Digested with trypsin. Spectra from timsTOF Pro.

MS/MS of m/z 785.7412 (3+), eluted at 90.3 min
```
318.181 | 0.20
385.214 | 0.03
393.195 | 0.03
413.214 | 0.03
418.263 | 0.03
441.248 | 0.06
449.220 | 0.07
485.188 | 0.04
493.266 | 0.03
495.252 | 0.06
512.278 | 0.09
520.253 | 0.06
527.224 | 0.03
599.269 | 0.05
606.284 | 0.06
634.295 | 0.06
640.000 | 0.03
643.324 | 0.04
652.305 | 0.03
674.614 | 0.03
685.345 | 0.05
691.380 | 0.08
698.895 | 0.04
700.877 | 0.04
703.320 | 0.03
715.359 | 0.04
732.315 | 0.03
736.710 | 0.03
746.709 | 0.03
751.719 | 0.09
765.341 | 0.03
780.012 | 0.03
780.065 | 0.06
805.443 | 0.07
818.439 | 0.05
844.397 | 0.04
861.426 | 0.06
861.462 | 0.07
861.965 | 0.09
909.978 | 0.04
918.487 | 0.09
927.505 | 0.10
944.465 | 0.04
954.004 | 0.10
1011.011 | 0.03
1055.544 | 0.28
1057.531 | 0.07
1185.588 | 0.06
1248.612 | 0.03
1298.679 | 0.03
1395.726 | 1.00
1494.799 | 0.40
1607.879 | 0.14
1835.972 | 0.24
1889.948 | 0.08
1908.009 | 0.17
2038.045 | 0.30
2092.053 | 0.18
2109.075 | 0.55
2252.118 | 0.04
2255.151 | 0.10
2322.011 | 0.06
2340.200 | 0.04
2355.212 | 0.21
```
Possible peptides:
1. VFAMANNLVPIEEHVIC(cam)SALK, almost certain, 99%
Modified residues: carbamidomethylation on C17
Molecular formula: C105H171N27O30S2
Theoretical neutral mass: 2354.2127 Da
Matched intensity: 68%
Cleavages seen: 13 of 20
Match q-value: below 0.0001
Precursor neutral mass: 2354.202 Da
Order taken from the database: V1-F2, H14-V15, I16-C17, S18-K21
Annotation: 418.263: y4 | 691.380: y6 +IC(cam) | 927.505: y8 +HV | 1185.588: y10 +EE | 1298.679: y11 +I | 1395.726: y12 +P | 1494.799: y13 +V | 1607.879: y14 +L | 861.462: y15 2+ +N | 1835.972: y16 +N | 918.487: y16 2+ | 954.004: y17 2+ +A | 2038.045: y18 +M | 2109.075: y19 +A | 318.181: b3 +VFA | 449.220: b4 +M | 520.253: b5 +A | 634.295: b6 +N | 861.426: b8 +NL | 909.978: y16-NH3 2+ | 1011.011: y18-NH3 2+ | 2092.053: y19-NH3 | 844.397: b8-NH3 | 780.065: precursor-NH3 3+ | 2355.212: precursor | 413.214: int(ANNL) | 606.284: int(PIEEH) | 861.965: y15 2+ 13C